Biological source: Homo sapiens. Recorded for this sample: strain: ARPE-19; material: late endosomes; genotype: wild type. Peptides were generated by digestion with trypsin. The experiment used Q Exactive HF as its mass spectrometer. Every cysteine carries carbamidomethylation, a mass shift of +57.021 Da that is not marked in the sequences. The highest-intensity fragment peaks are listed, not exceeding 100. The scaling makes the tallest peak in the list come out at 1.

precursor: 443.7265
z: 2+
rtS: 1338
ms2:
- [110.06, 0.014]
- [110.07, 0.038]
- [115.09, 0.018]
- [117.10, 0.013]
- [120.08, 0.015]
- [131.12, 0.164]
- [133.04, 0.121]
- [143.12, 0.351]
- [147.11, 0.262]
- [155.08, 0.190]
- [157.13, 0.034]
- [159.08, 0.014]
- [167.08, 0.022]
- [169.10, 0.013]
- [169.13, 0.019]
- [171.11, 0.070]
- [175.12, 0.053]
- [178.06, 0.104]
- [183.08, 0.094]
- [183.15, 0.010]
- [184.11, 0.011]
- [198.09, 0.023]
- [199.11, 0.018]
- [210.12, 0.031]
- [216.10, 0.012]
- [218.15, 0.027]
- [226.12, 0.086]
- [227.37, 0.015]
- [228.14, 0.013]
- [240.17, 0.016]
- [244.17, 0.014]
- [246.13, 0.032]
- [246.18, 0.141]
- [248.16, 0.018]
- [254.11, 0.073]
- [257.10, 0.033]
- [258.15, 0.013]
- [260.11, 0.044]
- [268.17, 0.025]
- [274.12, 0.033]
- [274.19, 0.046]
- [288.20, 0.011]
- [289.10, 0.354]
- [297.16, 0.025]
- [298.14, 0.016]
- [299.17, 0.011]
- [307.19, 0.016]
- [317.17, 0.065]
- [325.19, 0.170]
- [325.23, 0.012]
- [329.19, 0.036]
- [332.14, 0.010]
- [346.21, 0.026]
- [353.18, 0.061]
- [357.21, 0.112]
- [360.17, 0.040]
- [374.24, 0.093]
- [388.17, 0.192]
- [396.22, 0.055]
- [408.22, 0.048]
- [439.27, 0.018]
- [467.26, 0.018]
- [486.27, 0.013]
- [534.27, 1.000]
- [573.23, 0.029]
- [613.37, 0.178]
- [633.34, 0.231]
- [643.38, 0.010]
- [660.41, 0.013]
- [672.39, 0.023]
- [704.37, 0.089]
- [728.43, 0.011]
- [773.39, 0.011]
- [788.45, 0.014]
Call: (pyro)-QAAVCQVK, high
Elemental formula: C37H63N11O12S
Calculated monoisotopic mass: 885.4378 Da
Mass error: +0.7 ppm
Explained intensity: 71%
Bonds covered: 6 of 7
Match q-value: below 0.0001
From protein: Cation-independent mannose-6-phosphate receptor (IGF2R, P11717)
Taxon: Homo sapiens
Ions assigned:
  534.27 y4
  289.10 internal CQ
  143.12 internal AV-CO
  147.11 y1
  633.34 y5
  388.17 internal VCQ
  155.08 a2
  325.19 a4
  246.18 y2
  133.04 imm C(cam)
  357.21 y3-NH3
  183.08 b2
  374.24 y3
  704.37 y6
  226.12 a3
  254.11 b3
  171.11 internal AV
  317.17 y5++
  353.18 b4
  260.11 internal VC
  228.14 internal QV